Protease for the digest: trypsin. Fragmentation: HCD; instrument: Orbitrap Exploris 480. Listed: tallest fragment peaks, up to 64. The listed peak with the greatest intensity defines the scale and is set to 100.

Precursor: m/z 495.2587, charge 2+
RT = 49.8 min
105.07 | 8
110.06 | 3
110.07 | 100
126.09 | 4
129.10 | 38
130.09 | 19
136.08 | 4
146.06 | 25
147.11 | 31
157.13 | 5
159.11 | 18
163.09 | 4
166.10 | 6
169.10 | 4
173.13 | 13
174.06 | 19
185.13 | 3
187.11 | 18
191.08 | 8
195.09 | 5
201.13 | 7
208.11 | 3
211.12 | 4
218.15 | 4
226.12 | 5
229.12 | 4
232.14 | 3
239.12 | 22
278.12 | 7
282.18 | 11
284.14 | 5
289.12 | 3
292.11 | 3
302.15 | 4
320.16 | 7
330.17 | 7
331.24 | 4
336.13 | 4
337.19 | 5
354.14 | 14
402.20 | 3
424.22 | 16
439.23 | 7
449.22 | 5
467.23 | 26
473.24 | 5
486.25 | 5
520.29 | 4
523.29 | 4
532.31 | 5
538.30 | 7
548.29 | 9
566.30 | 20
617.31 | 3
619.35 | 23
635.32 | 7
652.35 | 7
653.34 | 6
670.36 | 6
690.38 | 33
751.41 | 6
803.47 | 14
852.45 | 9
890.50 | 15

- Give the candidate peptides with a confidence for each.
  HTDLVSW(+3.99)K (confidence 90%)

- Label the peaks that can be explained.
  147.11,y1
337.19,y2
424.22,y3
523.29,y4
751.41,y6
852.45,y7
239.12,b2
354.14,b3
467.23,b4
566.30,b5
129.10,y1-H2O
130.09,y1-NH3
320.16,y2-NH3
619.35,y5-NH3
336.13,b3-H2O
449.22,b4-H2O
548.29,b5-H2O
635.32,b6-H2O
211.12,a2
439.23,a4
538.30,a5
486.25,parent-H2O^2
159.11,internal VS-CO
169.10,internal VS-H2O
187.11,internal VS
201.13,internal DL-CO
229.12,internal DL
278.12,internal SW(+3.99)
330.17,internal TDL
110.07,imm H

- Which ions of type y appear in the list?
  y1, y2, y3, y4, y6 and y7.

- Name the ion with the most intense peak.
  mz=110.07; ion=imm H; description=the immonium ion of histidine

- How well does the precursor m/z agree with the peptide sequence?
  Calc. m/z 495.2562, error +5.1 ppm.

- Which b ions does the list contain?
  b2, b3, b4 and b5.